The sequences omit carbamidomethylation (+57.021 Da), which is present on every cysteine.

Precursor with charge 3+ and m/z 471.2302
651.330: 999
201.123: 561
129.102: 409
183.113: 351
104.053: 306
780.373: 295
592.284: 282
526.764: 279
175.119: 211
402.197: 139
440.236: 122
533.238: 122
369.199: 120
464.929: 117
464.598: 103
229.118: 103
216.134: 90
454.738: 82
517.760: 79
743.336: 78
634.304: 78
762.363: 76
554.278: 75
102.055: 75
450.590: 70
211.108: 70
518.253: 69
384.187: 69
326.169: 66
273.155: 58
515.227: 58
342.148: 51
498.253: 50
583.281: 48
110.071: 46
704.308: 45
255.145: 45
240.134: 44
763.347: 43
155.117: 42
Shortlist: {"EVMGSKEPNAGHR": 0.99}
Modifications: none
Monoisotopic mass: 1410.6674 Da
Precursor mass error: +1.0 ppm
Organism: Homo sapiens
Observed mass: 1410.669 Da
Order taken from the database: E1-V2, G11-H12
Annotated peaks:
y6+: 651.330
a2+: 201.123
imm(M): 104.053
y7+: 780.373
y11++: 592.284
y10++: 526.764
y1+: 175.119
internal-GSKE: 402.197
y4+: 440.236
y3+: 369.199
b2+: 229.118
internal-SK: 216.134
y8++: 454.738
y10-H2O++: 517.760
b7-H2O+: 743.336
y6-NH3+: 634.304
y7-H2O+: 762.363
y5+: 554.278
a1+: 102.055
b2-H2O+: 211.108
y10-NH3++: 518.253
y6++: 326.169
internal-GSK: 273.155
b3-H2O+: 342.148
y9++: 498.253
y11-H2O++: 583.281
imm(H): 110.071
internal-GSK-H2O: 255.145
y7-NH3+: 763.347

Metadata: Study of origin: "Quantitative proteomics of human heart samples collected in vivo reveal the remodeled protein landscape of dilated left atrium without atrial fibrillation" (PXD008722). The sample is from Homo sapiens. The sample: material: right atrium biopsy; clinical group: mitral valve regurgitation; fraction: 10. Digest: trypsin. These are HCD spectra acquired on Q Exactive.